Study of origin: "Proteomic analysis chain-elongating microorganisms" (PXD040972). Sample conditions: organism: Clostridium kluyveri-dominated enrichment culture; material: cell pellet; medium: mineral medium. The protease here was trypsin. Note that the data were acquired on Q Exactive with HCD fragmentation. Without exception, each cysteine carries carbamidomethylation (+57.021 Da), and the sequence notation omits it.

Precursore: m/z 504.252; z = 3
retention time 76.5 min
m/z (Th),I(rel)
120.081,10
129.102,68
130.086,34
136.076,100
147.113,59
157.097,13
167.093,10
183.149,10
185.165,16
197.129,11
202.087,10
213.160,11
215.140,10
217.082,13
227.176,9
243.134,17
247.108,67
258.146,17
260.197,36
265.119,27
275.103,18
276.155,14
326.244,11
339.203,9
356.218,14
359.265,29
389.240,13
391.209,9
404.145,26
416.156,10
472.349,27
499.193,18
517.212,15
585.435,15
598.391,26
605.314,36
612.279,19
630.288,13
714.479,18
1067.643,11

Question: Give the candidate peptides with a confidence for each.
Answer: DYHTLYISEIEK
Certainty: 99%
Not ruled out: none found

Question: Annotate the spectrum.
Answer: imm(Y) at 136.076, y1-H2O at 129.102, y1 at 147.113, y5 at 605.314, y1-NH3 at 130.086, b5-H2O at 612.279, b4-H2O at 499.193, y2-H2O at 258.146, y2 at 276.155, b5 at 630.288, y3 at 389.240, b3 at 416.156

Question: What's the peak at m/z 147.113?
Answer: m/z 147.113 represents y1, namely the last residue (K), charge 1+.

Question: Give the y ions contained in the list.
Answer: y1, y2, y3 and y5.

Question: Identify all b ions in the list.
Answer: b3 and b5.

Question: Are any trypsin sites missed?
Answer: Missed sites: 0.